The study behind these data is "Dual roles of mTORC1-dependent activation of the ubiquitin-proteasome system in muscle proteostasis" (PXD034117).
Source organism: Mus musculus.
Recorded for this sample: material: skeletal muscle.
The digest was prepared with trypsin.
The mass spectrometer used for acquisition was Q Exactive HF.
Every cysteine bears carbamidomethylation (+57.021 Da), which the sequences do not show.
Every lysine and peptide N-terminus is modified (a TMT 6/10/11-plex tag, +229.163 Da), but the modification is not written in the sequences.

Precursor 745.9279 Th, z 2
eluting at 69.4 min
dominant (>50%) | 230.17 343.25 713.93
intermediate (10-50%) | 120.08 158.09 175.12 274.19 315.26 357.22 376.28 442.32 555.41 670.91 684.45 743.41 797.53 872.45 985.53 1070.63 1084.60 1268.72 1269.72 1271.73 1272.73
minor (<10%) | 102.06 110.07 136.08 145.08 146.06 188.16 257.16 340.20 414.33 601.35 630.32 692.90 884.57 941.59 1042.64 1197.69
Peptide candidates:
1) LVLELSGEM[Oxidation]VR (99%)
Mods: oxidation on M9; Elemental formula: C62[13C]4H116N15[15N]O20S; Calculated monoisotopic mass: 1489.8377 Da; Explained intensity: 73%; Bonds covered: 10 of 10; Source protein: NADH dehydrogenase [ubiquinone] iron-sulfur protein 2, mitochondrial (Ndufs2, Q91WD5)
Identified fragments: [(102.06, "E immonium"), (158.09, "y1-17"), (175.12, "y1"), (230.17, "tag ion"), (257.16, "y2-17"), (274.19, "y2"), (315.26, "a1"), (343.25, "b1"), (357.22, "y3-64"), (414.33, "a2"), (442.32, "b2"), (555.41, "b3"), (630.32, "y6-64"), (684.45, "b4"), (713.93, "parent-64^2"), (743.41, "y7-64"), (797.53, "b5"), (872.45, "y8-64"), (884.57, "b6"), (941.59, "b7"), (985.53, "y9-64"), (1042.64, "a8"), (1070.63, "b8"), (1084.60, "y10-64")]